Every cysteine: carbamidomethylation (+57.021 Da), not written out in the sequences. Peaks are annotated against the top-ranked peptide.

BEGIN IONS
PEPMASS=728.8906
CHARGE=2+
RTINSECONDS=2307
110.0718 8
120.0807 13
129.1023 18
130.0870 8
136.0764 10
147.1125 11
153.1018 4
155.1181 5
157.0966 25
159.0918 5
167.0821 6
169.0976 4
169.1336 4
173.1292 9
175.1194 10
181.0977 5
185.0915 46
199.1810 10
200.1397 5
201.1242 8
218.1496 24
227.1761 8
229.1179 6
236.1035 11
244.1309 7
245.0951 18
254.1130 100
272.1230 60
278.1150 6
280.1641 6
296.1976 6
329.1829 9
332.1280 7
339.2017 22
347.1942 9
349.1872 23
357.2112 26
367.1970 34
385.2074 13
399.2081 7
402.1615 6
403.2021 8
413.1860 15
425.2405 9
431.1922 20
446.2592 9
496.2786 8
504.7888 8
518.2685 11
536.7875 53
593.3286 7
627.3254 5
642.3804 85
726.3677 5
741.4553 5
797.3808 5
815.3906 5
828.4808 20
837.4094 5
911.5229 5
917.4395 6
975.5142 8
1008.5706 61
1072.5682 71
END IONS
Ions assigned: y1-H2O (129.1023); y1-NH3 (130.0870); y1 (147.1125); a2 (157.0966); b2-H2O (167.0821); b2 (185.0915); y2-H2O (200.1397); y2-NH3 (201.1242); y2 (218.1496); int(VE) (229.1179); a3 (244.1309); int(PM(+15.99)) (245.0951); b3-H2O (254.1130); b3 (272.1230); int(VPV) (296.1976); y3-H2O (329.1829); int(PM(+15.99)S) (332.1280); y3 (347.1942); a4 (357.2112); b4-H2O (367.1970); b4 (385.2074); int(PVVE) (425.2405); int(PM(+15.99)SV) (431.1922); y4 (446.2592); int(PVVEA) (496.2786); y10-CH4SO 2+ (504.7888); y10 2+ (536.7875); y11 2+ (593.3286); y6 (642.3804); y7 (741.4553); b8-H2O (797.3808); b8 (815.3906); y8 (828.4808); y9-CH4SO (911.5229); y9 (975.5142); y10-CH4SO (1008.5706); y10 (1072.5682)
Assignment: SPSLPM(+15.99)SVPVVEAK
Match confidence: 99%
Alternative assignments: none found
Mods: oxidation on M6 | Formula: C64H109N15O21S | Theoretical neutral mass: 1455.7643 Da | Error: +1.6 ppm | Share of listed intensity explained: 78% | Measured neutral mass: 1455.767 Da

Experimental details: Proteolysis: trypsin. Fragmentation by HCD; spectra measured on Q Exactive.